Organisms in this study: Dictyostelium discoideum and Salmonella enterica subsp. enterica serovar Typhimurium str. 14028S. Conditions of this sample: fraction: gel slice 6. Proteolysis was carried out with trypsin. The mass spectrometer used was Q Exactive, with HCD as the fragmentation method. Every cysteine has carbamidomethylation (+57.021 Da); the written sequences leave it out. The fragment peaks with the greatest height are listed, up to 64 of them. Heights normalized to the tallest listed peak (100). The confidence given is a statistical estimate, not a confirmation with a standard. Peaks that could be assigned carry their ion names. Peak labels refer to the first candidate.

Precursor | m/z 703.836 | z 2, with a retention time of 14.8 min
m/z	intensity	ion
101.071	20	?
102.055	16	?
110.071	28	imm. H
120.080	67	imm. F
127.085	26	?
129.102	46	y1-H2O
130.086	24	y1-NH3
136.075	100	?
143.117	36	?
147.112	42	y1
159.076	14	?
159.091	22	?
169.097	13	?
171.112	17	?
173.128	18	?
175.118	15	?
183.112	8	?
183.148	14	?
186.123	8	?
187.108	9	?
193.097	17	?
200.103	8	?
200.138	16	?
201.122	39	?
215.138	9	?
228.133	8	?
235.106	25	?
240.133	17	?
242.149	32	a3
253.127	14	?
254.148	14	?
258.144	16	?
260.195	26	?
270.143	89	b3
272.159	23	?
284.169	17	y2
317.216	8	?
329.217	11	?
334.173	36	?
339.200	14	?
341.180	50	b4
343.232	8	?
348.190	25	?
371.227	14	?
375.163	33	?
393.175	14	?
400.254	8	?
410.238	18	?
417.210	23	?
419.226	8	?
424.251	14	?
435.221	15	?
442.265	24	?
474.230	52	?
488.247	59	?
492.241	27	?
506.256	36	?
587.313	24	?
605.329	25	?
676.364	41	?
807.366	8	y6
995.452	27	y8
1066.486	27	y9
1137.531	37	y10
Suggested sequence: [Formyl]-AAVAASTFDNFHK (0.85)
Formula: C63H91N17O20 | Intensity explained: 31% | Cleavages seen: 6 of 12 | Taxon: Dictyostelium discoideum | Observed mass: 1405.657 Da | Order taken from the database: A1-V3, S6-T7, F8-F11